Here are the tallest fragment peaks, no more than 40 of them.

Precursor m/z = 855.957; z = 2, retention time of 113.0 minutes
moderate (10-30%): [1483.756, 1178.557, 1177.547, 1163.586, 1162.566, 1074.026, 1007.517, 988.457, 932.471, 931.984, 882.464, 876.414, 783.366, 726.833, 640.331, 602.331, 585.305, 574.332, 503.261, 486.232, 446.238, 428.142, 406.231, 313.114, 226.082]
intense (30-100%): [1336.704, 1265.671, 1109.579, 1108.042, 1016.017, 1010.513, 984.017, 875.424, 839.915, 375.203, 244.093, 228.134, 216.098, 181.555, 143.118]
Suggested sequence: [Carbamidomethyl]-LGFAGVVQEISFGTTK - likely
Observed mass: 1709.899 Da
Explained peaks:
143.12 → a1
228.13 → b2
375.20 → b3
406.23 → y4
446.24 → b4
503.26 → b5
574.33 → a6
602.33 → b6
640.33 → y6
882.46 → y8
1010.51 → y9
1109.58 → y10
1265.67 → y12
1336.70 → y13

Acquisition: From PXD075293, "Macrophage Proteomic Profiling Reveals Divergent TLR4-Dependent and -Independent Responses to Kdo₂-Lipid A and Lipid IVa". The specimen is from Mus musculus. Urea lysis, TCEP reduction, iodoacetamide alkylation, overnight trypsin digestion, C18 ZipTip desalting; nano-LC C18 50 cm column, 190 min gradient, Orbitrap Fusion Eclipse, positive mode, data-dependent HCD, label-free. Conditions of this sample: strain: immortalized bone-marrow-derived macrophages (iBMDM); material: cells; genotype: wild type; treatment: Pam3CSK4 priming then transfected Kdo2-lipid A (double stimulation); time: 6 h priming then 24 h transfection. Proteins were cut into peptides with trypsin. Fragmentation by HCD.